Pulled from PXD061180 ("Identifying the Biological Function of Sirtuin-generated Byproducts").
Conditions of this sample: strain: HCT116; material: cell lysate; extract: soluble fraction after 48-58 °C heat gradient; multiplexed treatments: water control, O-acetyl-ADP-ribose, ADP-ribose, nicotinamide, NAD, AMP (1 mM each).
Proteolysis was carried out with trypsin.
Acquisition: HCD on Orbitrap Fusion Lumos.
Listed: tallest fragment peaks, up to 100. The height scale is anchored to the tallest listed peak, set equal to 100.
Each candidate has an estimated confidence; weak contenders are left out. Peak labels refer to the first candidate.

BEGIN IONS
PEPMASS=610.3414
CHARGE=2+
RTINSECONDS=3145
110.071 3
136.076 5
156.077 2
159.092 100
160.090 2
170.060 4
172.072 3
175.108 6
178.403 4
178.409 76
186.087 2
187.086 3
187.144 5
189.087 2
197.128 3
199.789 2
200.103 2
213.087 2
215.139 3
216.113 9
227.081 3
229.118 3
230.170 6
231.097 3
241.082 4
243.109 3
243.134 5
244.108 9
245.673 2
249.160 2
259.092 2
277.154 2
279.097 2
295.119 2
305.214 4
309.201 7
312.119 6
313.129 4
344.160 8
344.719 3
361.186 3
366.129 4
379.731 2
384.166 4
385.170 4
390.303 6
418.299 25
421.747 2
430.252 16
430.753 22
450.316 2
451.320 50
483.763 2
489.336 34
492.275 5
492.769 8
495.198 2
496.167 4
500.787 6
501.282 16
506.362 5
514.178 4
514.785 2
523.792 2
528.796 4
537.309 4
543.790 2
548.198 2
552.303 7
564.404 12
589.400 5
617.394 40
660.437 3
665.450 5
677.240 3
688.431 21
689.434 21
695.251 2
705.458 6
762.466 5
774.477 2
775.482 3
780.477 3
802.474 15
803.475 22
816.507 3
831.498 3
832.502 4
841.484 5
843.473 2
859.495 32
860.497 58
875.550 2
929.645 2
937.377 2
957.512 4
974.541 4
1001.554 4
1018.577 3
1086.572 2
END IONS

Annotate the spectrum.
mz,ion
175.11,y2
361.19,y3
418.30,b1
489.34,b2
617.39,b3
688.43,b4
802.47,b5
859.50,b6
841.48,b6-H2O
390.30,a1
589.40,a3
660.44,a4
774.48,a5
831.50,a6
243.11,int(ANG)
159.09,imm(W)
305.21,tag ion

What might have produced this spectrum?
(tmtpro)-LAQANGWGV, 99%

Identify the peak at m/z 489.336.
The ion at m/z 489.336 is b2, corresponding to the first 2 residues (LA), charge 1+.

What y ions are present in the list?
y2 and y3.

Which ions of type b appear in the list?
b1, b2, b3, b4, b5 and b6.